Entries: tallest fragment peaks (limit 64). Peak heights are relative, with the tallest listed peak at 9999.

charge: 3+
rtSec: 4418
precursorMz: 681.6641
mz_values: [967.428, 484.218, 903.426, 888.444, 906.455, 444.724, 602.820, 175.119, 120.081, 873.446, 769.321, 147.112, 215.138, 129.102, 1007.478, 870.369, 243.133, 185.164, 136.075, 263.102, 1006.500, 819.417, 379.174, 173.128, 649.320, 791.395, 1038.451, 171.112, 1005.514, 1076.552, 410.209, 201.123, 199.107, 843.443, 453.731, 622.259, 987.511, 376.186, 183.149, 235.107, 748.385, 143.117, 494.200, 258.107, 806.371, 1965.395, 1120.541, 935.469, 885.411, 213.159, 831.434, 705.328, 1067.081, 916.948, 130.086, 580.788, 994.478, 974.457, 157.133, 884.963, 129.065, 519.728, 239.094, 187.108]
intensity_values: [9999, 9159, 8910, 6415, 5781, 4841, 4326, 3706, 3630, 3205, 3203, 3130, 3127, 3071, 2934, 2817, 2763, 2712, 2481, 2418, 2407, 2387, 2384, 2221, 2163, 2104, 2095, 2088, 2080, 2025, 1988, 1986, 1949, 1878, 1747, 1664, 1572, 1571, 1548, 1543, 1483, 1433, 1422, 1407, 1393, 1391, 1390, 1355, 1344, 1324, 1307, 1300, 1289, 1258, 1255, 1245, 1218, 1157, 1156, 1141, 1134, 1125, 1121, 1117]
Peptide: KIDEYVASVAPTFQDGM[+15.9949]R
Conf.: 99%
Formula: C89H139N23O30S
Calculated monoisotopic mass: 2041.9779 Da
Precursor error: -3.6 ppm
Explained intensity: 60%
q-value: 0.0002
Neutral mass: 2041.970 Da
Annotated peaks: 967.428 y8, 484.218 y8++, 903.426 y8-CH4SO, 888.444 b8-H2O, 906.455 b8, 444.724 b8-H2O++, 175.119 y1, 120.081 imm(F), 769.321 y6, 870.369 y7, 136.075 imm(Y), 819.417 b7, 379.174 y3, 649.320 b5, 1038.451 y9, 171.112 internal-VA, 1005.514 b9, 1076.552 b10, 410.209 b7++, 199.107 internal-PT, 453.731 b8++, 622.259 y5, 987.511 b9-H2O, 748.385 b6, 143.117 internal-VA-CO, 494.200 y4, 806.371 y7-CH4SO, 705.328 y6-CH4SO, 519.728 y9++, 239.094 y4-NH3++, 187.108 internal-SV

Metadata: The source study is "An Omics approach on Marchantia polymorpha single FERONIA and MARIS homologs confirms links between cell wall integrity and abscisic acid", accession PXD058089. The biological source of the sample is Marchantia polymorpha. Sample conditions: run type: fraction series; material: thallus with rhizoids; pooled conditions: Tak-1, Tak-2, Mpfer-1, Mpmri-1; extract: strong cation exchange fractionation; fraction: SCX fraction 6. Proteins were proteolysed with trypsin. Peptides were fragmented with HCD and the spectra were recorded on Q Exactive Plus.